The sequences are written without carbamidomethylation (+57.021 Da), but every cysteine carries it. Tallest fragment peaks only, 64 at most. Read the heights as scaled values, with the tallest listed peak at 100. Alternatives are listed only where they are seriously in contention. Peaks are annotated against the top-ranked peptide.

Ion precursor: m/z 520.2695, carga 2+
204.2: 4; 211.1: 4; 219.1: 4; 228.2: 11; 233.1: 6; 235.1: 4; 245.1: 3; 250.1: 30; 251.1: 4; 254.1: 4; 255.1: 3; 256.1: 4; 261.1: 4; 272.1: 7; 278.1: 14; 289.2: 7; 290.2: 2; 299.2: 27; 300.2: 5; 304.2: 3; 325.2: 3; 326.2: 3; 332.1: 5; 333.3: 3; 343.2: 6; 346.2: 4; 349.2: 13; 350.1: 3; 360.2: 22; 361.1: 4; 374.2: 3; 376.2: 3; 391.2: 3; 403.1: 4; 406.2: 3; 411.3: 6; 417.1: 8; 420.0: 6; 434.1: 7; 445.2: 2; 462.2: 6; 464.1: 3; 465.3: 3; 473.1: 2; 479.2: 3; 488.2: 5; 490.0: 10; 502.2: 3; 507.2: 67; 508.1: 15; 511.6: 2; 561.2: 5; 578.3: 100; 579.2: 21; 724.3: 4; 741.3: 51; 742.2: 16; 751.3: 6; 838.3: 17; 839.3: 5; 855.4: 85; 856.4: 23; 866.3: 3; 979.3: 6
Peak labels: 289.2 = y2 +NR; 360.2 = y3 +A; 507.2 = y4 +F; 254.1 = y4 2+; 578.3 = y5 +A; 741.3 = y6 +Y; 855.4 = y7 +N; 299.2 = b3 +ALN; 462.2 = b4 +Y; 272.1 = y2-NH3; 343.2 = y3-NH3; 561.2 = y5-NH3; 445.2 = b4-NH3; 361.1 = y3 isotope; 508.1 = y4 isotope; 579.2 = y5 isotope; 742.2 = y6 isotope; 856.4 = y7 isotope
Best hit: ALNYAFANR
P(correct): 99%
Mods: none | Chemical formula: C47H70N14O13 | Explained intensity: 65%

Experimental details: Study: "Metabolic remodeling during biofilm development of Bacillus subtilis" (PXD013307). The sample analysed here came from Bacillus subtilis subsp. subtilis NCIB 3610 = ATCC 6051 = DSM 10. The sample: strain: NCIB 3610; material: pellicle biofilm cells; time: 28 h. Enzyme used for proteolysis: trypsin. The method of fragmentation was HCD. Fragment tolerance: 0.5 m/z.